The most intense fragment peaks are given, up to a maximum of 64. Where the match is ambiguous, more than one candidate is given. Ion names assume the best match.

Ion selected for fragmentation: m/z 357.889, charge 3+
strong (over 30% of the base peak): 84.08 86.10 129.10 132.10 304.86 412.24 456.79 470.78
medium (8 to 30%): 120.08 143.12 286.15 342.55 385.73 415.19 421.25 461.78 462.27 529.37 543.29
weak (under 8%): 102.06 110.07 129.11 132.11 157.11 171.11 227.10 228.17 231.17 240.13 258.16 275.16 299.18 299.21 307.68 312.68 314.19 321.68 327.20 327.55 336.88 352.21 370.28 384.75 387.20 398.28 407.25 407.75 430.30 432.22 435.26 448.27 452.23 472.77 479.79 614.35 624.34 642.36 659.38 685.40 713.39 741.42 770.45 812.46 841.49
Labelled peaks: {"132.10": "y1", "231.17": "y2", "430.30": "y4", "529.37": "y5", "286.15": "b2", "415.19": "b3", "543.29": "b4", "642.36": "b5", "321.68": "b5^2", "770.45": "b6", "385.73": "b6^2", "841.49": "b7", "421.25": "b7^2", "470.78": "b8^2", "384.75": "y7-H2O^2", "624.34": "b5-H2O", "312.68": "b5-H2O^2", "412.24": "b7-H2O^2", "461.78": "b8-H2O^2", "462.27": "b8-NH3^2", "129.11": "a1", "258.16": "a2", "387.20": "a3", "143.12": "int AV-CO", "171.11": "int AV", "228.17": "int KV", "299.21": "int VKA", "398.28": "int VKAV", "84.08": "imm(K-NH3)", "86.10": "imm(L/I)", "102.06": "imm(E)"}
Leading candidate: REEKVKAVL [confident]
Modifications: none
Formula: C47H86N14O14
Theoretical neutral mass: 1070.6448 Da
Matched intensity: 64%
Protein: Dynein axonemal heavy chain 17 (DNAH17, Q9UFH2)
Residues: 4193-4201
Protein's organism: Homo sapiens
Precursor neutral mass: 1070.645 Da

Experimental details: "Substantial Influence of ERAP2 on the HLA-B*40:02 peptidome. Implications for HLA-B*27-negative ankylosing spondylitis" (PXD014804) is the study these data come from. Origin (species): Homo sapiens. These are peptides measured without any protease digest. MS instrument: Q Exactive | fragmentation: HCD.